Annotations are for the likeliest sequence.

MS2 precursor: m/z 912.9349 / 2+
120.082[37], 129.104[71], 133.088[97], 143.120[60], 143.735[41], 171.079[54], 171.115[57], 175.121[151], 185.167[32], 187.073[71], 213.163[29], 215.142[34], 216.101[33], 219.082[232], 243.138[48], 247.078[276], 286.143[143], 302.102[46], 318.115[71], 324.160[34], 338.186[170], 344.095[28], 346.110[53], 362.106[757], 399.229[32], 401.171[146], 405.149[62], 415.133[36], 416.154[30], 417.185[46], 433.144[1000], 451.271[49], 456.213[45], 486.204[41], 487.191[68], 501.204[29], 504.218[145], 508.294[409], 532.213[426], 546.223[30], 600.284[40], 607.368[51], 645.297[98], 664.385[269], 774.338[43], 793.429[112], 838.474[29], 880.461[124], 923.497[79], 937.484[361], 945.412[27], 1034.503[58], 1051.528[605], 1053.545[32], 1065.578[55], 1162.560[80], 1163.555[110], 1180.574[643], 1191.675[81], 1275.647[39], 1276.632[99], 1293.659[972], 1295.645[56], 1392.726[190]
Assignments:
* 175.121 = y1 +R
* 338.186 = y2 +Y
* 451.271 = y3 +L
* 508.294 = y4 +G
* 607.368 = y5 +V
* 664.385 = y6 +G
* 793.429 = y7 +E
* 880.461 = y8 +S
* 937.484 = y9 +G
* 1051.528 = y10 +N
* 1180.574 = y11 +E
* 1293.659 = y12 +L
* 1392.726 = y13 +V
* 247.078 = b2 +DM
* 362.106 = b3 +D
* 433.144 = b4 +A
* 532.213 = b5 +V
* 645.297 = b6 +L
* 774.338 = b7 +E
* 945.412 = b9 +NG
* 1034.503 = y10-NH3
* 1162.560 = y11-H2O
* 1163.555 = y11-NH3
* 1275.647 = y12-H2O
* 1276.632 = y12-NH3
* 344.095 = b3-H2O
* 415.133 = b4-H2O
* 219.082 = a2
* 405.149 = a4
* 504.218 = a5
* 143.120 = int AV-CO
* 171.115 = int AV
* 185.167 = int VL-CO
* 187.073 = int DA
* 213.163 = int VL
* 215.142 = int LE-CO
* 243.138 = int LE
* 286.143 = int DAV
* 318.115 = int MDA
* 399.229 = int DAVL
* 417.185 = int MDAV
Best candidate: DMDAVLENGSEGVGLYR, very strong
Precursor error: +10.6 ppm
Backbone bonds with an ion: 15 of 16
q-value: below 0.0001
Measured neutral mass: 1823.855 Da
Residues whose order the peaks leave open: D1-M2

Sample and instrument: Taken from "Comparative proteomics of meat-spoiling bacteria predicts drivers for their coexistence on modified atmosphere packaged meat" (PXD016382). Digestion protease: trypsin. Recorded with HCD fragmentation (instrument: Q Exactive HF-X).